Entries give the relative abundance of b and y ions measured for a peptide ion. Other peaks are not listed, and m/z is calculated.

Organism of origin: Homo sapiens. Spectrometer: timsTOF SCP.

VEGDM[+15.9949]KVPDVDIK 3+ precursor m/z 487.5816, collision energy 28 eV
229.12: 350 b2
260.20: 999 y2
286.14: 381 b3
474.29: 556 y4
530.79: 699 y9²⁺
589.32: 512 y5
616.81: 843 y11²⁺
676.30: 899 b6
681.33: 556 y12²⁺
686.37: 768 y6
785.44: 456 y7
913.54: 119 y8

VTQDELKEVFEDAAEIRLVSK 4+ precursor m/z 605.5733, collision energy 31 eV
234.14: 376 y2
422.77: 944 y7²⁺
446.30: 770 y4
551.32: 972 y10²⁺
573.25: 614 b5
602.40: 486 y5
615.84: 999 y11²⁺
659.83: 907 b11²⁺
689.37: 953 y12²⁺
715.48: 806 y6
738.91: 798 y13²⁺
803.43: 798 y14²⁺
844.53: 798 y7
867.48: 422 y15²⁺
915.56: 367 y8
943.47: 550 b8
1046.05: 861 y18²⁺

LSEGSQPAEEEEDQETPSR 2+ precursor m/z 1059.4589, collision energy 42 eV
359.20: 999 y3
460.25: 828 y4
474.22: 855 b5
589.29: 576 y5
602.28: 810 b6
717.35: 639 y6
770.37: 873 b8
832.38: 612 y7
899.41: 918 b9
1028.45: 576 b10
1090.46: 927 y9
1219.51: 648 y10

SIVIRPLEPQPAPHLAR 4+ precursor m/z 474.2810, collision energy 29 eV
297.18: 731 y5²⁺
359.24: 381 y3
496.30: 331 y4
593.35: 459 y5
664.39: 386 y6
761.44: 999 y7
779.51: 372 b7
847.50: 259 y15²⁺
889.50: 295 y8

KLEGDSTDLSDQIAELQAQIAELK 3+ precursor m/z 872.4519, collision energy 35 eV
260.20: 372 y2
389.24: 585 y3
450.76: 767 y8²⁺
460.28: 286 y4
507.30: 305 y9²⁺
573.36: 518 y5
581.27: 524 b11²⁺
607.34: 122 y11²⁺
630.31: 999 b6
645.30: 737 b12²⁺
701.42: 305 y6
701.84: 439 b13²⁺
737.36: 713 b14²⁺
772.46: 627 y7
801.88: 554 b15²⁺
828.94: 749 y15²⁺
846.38: 219 b8
858.42: 713 b16²⁺
900.51: 603 y8
922.45: 518 b17²⁺
1013.60: 512 y9
1114.06: 439 b21²⁺
1142.64: 152 y10
1178.58: 566 b22²⁺
1213.68: 55 y11

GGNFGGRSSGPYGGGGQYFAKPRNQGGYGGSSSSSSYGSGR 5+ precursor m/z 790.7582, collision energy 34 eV
357.16: 728 y7²⁺
376.19: 699 y4
487.71: 871 y10²⁺
487.73: 814 b11²⁺
539.26: 621 y5
569.26: 999 b12²⁺
626.28: 578 b14²⁺
626.29: 485 y6
646.31: 435 b7
713.32: 599 y7
747.33: 457 b17²⁺
800.35: 585 y8
820.37: 342 b9
877.39: 657 b10
887.39: 457 y9
1038.48: 913 y21²⁺

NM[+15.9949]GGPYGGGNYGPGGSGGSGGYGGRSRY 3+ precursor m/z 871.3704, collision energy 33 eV
262.09: 587 b2
376.13: 682 b4
473.18: 380 b5
636.24: 428 b6
736.34: 634 y16²⁺
846.38: 484 y18²⁺
903.40: 999 y19²⁺
921.35: 373 b10
988.93: 793 y22²⁺
1118.99: 380 y24²⁺
1147.50: 491 y25²⁺
1176.01: 484 y26²⁺

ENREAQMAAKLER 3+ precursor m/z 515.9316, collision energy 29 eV
273.17: 292 y4²⁺
308.69: 491 y5²⁺
344.21: 383 y6²⁺
364.67: 362 b6²⁺
400.19: 288 b3
409.73: 341 y7²⁺
417.25: 353 y3
430.19: 201 b7²⁺
465.71: 423 b8²⁺
473.76: 171 y8²⁺
501.23: 210 b9²⁺
529.24: 173 b4
545.34: 999 y4
600.27: 684 b5
616.38: 575 y5
687.41: 559 y6
728.33: 654 b6
818.46: 260 y7
859.37: 174 b7
930.41: 21 b8
946.51: 97 y8
1001.45: 129 b9
1129.54: 76 b10

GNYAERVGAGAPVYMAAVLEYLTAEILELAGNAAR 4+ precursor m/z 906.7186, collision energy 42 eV
488.26: 941 y5
514.30: 418 y10²⁺
559.29: 843 y6
621.81: 672 b13²⁺
672.38: 606 y7
691.32: 401 b6
703.35: 786 b14²⁺
801.42: 712 y8
804.39: 999 b16²⁺
839.90: 442 b17²⁺
914.51: 688 y9
1046.50: 418 b11
1156.63: 581 y11

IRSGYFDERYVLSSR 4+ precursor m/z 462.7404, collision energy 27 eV
349.18: 721 y3
414.25: 962 b4
440.75: 980 y7²⁺
462.27: 694 y4
505.27: 611 y8²⁺
561.34: 833 y5
562.78: 953 b9²⁺
562.79: 851 y9²⁺
577.31: 823 b5
636.32: 999 y10²⁺
724.38: 759 b6
724.40: 971 y6

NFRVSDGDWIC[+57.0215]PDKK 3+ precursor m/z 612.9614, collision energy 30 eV
360.18: 999 b6²⁺
390.23: 488 y3
418.22: 163 b3
446.20: 70 b8²⁺
487.29: 713 y4
647.32: 318 y5
719.35: 271 b6
760.40: 287 y6
776.37: 612 b7
861.92: 310 y14²⁺
891.40: 310 b8
946.48: 387 y7
1077.47: 434 b9